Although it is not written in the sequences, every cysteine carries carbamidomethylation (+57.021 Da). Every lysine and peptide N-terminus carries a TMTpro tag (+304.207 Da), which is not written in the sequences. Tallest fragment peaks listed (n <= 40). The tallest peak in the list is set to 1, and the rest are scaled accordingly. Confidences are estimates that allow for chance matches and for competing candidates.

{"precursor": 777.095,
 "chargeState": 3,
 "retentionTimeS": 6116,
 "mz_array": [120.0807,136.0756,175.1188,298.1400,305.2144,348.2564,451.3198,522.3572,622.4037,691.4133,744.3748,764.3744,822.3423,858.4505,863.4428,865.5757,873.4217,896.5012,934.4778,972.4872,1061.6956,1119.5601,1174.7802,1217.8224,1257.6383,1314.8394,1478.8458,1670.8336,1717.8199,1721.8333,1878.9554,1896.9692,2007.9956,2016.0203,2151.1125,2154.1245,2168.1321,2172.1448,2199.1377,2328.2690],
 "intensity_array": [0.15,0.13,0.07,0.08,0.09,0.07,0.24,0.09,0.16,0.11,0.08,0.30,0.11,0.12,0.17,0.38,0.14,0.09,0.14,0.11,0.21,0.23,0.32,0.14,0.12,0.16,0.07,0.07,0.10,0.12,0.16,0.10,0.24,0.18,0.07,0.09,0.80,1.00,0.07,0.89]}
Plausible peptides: unknown

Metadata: Species of origin: Rattus norvegicus. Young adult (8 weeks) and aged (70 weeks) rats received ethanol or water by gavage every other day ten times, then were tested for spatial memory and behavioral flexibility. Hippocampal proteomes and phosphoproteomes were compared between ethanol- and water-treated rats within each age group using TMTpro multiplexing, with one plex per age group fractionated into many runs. Recorded for this sample: material: hippocampus; time: aged (70 weeks old at start); tmt mix: ethanol gavage and water gavage rats; fraction: 18. The digesting enzyme was trypsin. Instrument used: Q Exactive HF.